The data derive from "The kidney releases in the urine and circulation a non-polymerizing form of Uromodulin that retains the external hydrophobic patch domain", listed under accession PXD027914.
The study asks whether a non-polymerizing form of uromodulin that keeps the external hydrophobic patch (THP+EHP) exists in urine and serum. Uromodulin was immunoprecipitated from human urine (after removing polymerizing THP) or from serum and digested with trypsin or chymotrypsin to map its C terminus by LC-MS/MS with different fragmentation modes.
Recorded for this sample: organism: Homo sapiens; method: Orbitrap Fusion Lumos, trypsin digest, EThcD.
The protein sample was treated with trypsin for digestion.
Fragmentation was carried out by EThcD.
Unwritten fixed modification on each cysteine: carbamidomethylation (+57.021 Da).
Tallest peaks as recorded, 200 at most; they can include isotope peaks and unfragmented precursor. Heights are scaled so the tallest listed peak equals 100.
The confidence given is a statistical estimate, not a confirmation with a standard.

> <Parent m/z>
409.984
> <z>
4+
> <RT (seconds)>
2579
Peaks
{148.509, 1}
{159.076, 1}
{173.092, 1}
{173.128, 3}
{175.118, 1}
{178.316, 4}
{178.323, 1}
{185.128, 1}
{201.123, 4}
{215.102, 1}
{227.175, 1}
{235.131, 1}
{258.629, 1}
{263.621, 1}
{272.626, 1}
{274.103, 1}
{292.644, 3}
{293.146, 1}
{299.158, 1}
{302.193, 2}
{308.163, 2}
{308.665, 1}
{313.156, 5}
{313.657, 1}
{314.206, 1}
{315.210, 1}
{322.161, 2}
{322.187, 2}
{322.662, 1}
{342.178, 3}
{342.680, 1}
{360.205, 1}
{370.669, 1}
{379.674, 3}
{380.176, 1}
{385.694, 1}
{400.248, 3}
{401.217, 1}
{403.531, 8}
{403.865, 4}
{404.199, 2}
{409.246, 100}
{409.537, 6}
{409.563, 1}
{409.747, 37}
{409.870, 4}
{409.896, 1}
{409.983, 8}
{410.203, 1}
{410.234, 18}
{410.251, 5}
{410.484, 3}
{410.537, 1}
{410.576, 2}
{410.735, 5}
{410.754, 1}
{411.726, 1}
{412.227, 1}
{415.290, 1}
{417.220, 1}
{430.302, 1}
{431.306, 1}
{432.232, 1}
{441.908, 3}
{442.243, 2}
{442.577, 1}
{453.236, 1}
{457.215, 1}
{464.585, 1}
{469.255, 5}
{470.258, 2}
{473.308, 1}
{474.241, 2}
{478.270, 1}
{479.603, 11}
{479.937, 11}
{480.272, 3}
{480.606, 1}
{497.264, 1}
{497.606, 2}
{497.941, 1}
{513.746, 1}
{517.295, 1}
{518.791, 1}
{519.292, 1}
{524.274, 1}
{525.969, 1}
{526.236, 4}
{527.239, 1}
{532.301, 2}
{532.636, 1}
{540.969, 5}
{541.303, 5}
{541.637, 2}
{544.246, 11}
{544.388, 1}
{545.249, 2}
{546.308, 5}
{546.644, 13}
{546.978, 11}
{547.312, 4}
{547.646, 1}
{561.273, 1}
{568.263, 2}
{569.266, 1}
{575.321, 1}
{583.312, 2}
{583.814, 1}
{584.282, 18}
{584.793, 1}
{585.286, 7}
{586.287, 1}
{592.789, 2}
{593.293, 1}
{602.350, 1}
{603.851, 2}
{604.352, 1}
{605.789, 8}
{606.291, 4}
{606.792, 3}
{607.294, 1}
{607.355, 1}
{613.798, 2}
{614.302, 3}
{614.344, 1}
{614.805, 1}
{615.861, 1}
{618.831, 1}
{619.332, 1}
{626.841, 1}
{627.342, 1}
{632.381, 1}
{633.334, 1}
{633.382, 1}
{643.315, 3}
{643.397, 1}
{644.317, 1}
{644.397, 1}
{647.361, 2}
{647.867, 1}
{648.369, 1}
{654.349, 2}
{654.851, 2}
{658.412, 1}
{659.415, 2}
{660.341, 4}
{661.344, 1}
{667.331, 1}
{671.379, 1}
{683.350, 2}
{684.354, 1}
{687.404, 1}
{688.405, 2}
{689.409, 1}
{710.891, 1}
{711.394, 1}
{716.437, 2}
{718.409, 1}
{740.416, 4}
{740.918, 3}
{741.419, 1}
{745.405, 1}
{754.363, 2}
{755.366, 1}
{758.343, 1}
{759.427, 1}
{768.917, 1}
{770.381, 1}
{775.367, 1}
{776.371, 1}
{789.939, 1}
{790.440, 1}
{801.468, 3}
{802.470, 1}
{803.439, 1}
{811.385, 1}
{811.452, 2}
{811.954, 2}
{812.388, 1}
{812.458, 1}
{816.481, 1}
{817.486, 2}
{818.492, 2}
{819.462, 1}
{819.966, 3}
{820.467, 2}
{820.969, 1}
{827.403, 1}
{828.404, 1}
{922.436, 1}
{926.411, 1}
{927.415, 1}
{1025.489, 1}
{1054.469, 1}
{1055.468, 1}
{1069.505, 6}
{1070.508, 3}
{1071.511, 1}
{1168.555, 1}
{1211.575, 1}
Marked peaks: 479.937 = y13+++ M+1; 479.603 = y13+++; 409.983 = prec++++; 546.308 = prec+++; 740.416 = c14++; 201.123 = b2; 441.908 = y12+++; 480.272 = y13+++ M+2; 173.128 = a2; 740.918 = c14++ M+1; 442.243 = y12+++ M+1; 583.312 = z10++; 654.851 = z12++ M+1; 603.851 = c11++; 647.361 = c12++; 654.349 = z12++; 618.831 = z11++; 604.352 = c11++ M+1; 314.206 = b3; 518.791 = z9++; 583.814 = z10++ M+1; 602.350 = c6; 480.606 = y13+++ M+3; 647.867 = c12++ M+1; 741.419 = c14++ M+2; 473.308 = c5; 619.332 = z11++ M+1; 626.841 = y11++; 175.118 = y1; 432.232 = z4; 411.726 = z7++; 627.342 = y11++ M+1; 442.577 = y12+++ M+2; 412.227 = z7++ M+1; 710.891 = z13++; 517.295 = y14+++; 648.369 = c12++ M+2; 519.292 = z9++ M+1; 315.210 = b3 M+1
First choice: SLIAAELTRPHSSVR, probability 99%
Calculated mass: 1635.9057 Da; Explained intensity: 15%; Bond coverage: 10 of 14; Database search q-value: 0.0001; Precursor neutral mass: 1635.907 Da; Order not shown by the fragments: L7-T8, R9-H11, S13-V14